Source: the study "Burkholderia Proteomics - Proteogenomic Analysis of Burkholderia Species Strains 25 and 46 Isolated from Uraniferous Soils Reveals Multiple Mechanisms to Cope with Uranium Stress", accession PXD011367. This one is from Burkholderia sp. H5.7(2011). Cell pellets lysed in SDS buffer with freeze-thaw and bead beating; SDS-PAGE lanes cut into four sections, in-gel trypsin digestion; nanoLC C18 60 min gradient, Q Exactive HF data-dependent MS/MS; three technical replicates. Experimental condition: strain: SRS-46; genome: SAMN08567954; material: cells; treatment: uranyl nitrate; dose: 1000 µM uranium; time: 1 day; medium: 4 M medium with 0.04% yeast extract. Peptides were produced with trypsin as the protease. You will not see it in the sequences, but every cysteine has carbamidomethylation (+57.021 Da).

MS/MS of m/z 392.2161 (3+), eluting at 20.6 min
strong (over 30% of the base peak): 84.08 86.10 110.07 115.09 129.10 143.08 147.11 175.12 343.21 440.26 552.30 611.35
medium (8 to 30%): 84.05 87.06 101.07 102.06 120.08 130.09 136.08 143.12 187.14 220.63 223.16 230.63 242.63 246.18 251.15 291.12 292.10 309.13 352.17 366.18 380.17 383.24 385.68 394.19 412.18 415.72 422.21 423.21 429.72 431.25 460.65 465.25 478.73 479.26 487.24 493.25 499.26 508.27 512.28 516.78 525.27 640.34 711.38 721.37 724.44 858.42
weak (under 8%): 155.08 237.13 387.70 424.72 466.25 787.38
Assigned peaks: [(84.05, "immonium E-18"), (84.08, "immonium K-17"), (86.10, "immonium L/I"), (87.06, "immonium N"), (102.06, "immonium E"), (110.07, "immonium H"), (115.09, "a2"), (129.10, "y1-18"), (130.09, "y1-17"), (143.08, "b2"), (147.11, "y1"), (223.16, "HI-28 internal"), (237.13, "HV internal"), (246.18, "y2"), (251.15, "HI internal"), (309.13, "GNH internal"), (366.18, "VEH internal"), (380.17, "AGNH internal"), (383.24, "y3"), (387.70, "b8-18^2"), (431.25, "y7^2"), (479.26, "HIVE internal"), (508.27, "y9-17^2"), (512.28, "y4"), (516.78, "y9^2"), (552.30, "y10^2"), (611.35, "y5"), (724.44, "y6")]
Suggested sequence: AAGNHIVEHVK (0.99)
Mods: none | Molecular formula: C51H83N17O15 | Precursor mass error: +0.9 ppm | Intensity explained: 61% | Cleavages seen: 9 of 10 | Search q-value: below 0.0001 | Neutral mass: 1173.626 Da | Residues the ladder does not order: G3-N4